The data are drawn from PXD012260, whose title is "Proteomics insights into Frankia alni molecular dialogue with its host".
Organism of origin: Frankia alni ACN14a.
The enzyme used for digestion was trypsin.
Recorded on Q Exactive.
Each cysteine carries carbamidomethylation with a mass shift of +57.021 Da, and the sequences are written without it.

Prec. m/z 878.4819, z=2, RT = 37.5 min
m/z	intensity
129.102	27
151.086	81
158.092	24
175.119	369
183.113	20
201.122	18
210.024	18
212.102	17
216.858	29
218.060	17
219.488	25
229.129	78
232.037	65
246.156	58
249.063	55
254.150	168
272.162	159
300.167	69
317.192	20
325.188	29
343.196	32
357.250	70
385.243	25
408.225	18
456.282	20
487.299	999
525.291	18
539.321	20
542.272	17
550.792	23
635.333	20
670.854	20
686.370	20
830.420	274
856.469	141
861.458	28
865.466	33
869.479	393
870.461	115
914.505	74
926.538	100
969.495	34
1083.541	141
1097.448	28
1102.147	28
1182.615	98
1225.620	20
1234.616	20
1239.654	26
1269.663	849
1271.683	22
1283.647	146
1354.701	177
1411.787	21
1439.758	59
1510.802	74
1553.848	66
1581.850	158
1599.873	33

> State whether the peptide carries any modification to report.
Nope.

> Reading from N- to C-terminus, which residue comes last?
Arginine [R].

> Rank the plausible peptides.
- LSAIATVNRPMDAVAAR	99%

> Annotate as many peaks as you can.
487.30 = y(5) | 1269.66 = b(12) | 869.48 = p-H2O²⁺ | 175.12 = y(1) | 830.42 = y(8) | 1354.70 = y(13)-NH3 | 254.15 = b(3)-H2O | 272.16 = b(3) | 1581.85 = b(16) | 1283.65 = y(12)-NH3 | 1083.54 = y(10)-NH3 | 926.54 = b(9) | 1182.62 = y(11)-NH3 | 229.13 = y(2)-NH3 | 1510.80 = b(15) | 357.25 = a(4) | 300.17 = y(3)-NH3 | 1553.85 = a(16) | 1439.76 = b(14) | 246.16 = y(2) | 969.50 = y(9)-NH3 | 343.20 = internal-SAIA | 385.24 = b(4) | 158.09 = y(1)-NH3 | 550.79 = y(10)²⁺ | 686.37 = y(13)²⁺ | 635.33 = b(12)²⁺ | 539.32 = b(6)-H2O | 317.19 = y(3) | 456.28 = b(5) | 183.11 = b(2)-H2O | 670.85 = b(13)²⁺ | 201.12 = b(2) | 542.27 = y(10)-NH3²⁺

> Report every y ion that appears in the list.
y1, y2, y3, y5, y8, y10 and y13.

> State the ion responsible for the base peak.
That's y(5) at m/z 487.299, in other words the last 5 residues (AVAAR), charge 1+.